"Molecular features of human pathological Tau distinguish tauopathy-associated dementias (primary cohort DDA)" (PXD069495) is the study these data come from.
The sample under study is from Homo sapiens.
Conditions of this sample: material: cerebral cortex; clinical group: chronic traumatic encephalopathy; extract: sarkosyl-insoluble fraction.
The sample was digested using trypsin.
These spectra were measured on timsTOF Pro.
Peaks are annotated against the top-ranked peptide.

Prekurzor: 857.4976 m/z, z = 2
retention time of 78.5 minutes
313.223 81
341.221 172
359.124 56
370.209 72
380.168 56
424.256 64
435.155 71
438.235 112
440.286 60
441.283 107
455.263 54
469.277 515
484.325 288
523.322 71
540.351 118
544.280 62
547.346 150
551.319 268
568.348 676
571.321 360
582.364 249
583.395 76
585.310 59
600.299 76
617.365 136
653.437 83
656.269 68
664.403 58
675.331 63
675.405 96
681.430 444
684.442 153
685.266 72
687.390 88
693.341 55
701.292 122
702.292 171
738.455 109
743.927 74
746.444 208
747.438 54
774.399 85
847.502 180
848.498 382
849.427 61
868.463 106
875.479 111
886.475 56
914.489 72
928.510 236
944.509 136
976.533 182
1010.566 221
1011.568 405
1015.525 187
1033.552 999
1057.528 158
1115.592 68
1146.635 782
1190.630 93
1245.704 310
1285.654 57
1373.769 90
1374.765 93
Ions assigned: a4 313.223; b4 341.221; internal GALQ 370.209; a5 441.283; b5 469.277; a6 540.351; y5 547.346; b6-NH3 551.319; b6 568.348; a7 653.437; b7-NH3 664.403; y6 675.405; b7 681.430; y13 2+ 687.390; b8 738.455; y14 2+ 743.927; y7 746.444; prec-H2O 2+ 848.498; y8 875.479; y9 976.533; y10 1033.552; y11 1146.635; y12 1245.704; y13 1373.769; y13 isotope 1374.765
Proposed peptides:
1) VGALQVLGTEAQSSLLK (0.99)
PTMs: none
Theoretical neutral mass: 1712.9672 Da
Precursor error: +7.8 ppm
Cleavages seen: 10 of 16
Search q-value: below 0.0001
Species: Homo sapiens
Neutral mass: 1712.981 Da
Residues the ladder does not order: V1-A3, S13-K17